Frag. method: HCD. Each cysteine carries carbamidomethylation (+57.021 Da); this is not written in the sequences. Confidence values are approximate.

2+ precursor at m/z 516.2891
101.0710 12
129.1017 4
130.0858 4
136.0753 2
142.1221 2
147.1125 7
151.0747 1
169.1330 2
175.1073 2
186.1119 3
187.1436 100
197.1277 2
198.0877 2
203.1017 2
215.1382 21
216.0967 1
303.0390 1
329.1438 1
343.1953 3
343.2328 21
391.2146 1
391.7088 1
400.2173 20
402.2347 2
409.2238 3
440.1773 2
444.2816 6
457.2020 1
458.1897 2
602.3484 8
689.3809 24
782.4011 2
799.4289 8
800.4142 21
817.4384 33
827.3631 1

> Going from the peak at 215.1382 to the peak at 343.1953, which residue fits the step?
They sit 128.0571 apart, and that matches glutamine (Q) (residue mass 128.0586).

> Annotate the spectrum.
| m/z | ion |
|---|---|
| 147.11 | y1 +K |
| 343.23 | y3 +PV |
| 444.28 | y4 +T |
| 602.35 | y6 +SA |
| 689.38 | y7 +S |
| 817.44 | y8 +Q |
| 409.22 | y8(2+) |
| 215.14 | b2 +TI |
| 343.20 | b3 +Q |
| 129.10 | y1-H2O |
| 130.09 | y1-NH3 |
| 799.43 | y8-H2O |
| 800.41 | y8-NH3 |
| 400.22 | y8-H2O(2+) |
| 197.13 | b2-H2O |
| 187.14 | a2 |
| 198.09 | int. QS-H2O |
| 216.10 | int. QS |
| 101.07 | imm Q |

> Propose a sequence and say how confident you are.
TIQSSATPVK 99%

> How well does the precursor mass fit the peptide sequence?
The calculated m/z comes out at 516.2902, for an error of -2.2 ppm.

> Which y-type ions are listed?
y1, y3, y4, y6, y7 and y8.